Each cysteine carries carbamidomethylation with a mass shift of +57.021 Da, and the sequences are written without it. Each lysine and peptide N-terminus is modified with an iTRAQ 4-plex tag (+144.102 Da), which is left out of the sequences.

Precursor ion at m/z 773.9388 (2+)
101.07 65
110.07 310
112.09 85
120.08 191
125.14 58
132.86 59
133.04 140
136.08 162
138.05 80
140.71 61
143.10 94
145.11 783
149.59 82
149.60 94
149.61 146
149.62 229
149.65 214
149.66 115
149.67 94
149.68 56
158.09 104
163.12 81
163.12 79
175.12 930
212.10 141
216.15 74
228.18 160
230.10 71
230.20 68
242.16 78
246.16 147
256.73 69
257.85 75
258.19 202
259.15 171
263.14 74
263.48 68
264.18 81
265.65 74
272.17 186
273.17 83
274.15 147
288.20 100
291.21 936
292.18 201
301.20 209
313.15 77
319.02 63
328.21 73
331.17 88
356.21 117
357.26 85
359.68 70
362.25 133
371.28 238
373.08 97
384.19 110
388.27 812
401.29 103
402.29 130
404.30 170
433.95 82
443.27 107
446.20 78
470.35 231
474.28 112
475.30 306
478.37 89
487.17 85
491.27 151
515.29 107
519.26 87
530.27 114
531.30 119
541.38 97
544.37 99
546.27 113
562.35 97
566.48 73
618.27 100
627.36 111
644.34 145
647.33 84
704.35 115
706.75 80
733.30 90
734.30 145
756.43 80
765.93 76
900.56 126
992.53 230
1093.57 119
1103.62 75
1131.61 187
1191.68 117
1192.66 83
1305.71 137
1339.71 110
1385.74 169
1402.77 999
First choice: PNYQGIWKPR (prob. 0.99)
Mods: only the fixed ones
Elemental formula: C67[13C]6H111N19[15N]2O16
Monoisotopic mass: 1545.8660 Da
Matched intensity: 22%
Cleavages seen: 7 of 9
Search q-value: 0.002
Protein match: Calnexin (Canx, P35564)
Residues: 392-401
Organism: Mus musculus
Neutral mass: 1545.863 Da
Cleavage: one end was not made by the enzyme
Fragment annotation:
| m/z | ion |
|---|---|
| 101.07 | immonium Q |
| 112.09 | immonium R-NH3 |
| 136.08 | immonium Y |
| 145.11 | tag ion |
| 158.09 | y(1)-NH3 |
| 175.12 | y(1) |
| 242.16 | b(1) |
| 272.17 | y(2) |
| 328.21 | a(2) |
| 356.21 | b(2) |
| 491.27 | a(3) |
| 544.37 | y(3) |
| 647.33 | b(4) |
| 704.35 | b(5) |
| 900.56 | y(6) |
| 1191.68 | y(8) |
| 1305.71 | y(9) |

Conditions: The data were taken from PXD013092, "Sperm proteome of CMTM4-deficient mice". The sample was sourced from Mus musculus. Recorded for this sample: material: sperm; itraq mix: Cmtm4 knockout and wild type. Digestion was done with trypsin. MS used: Q Exactive.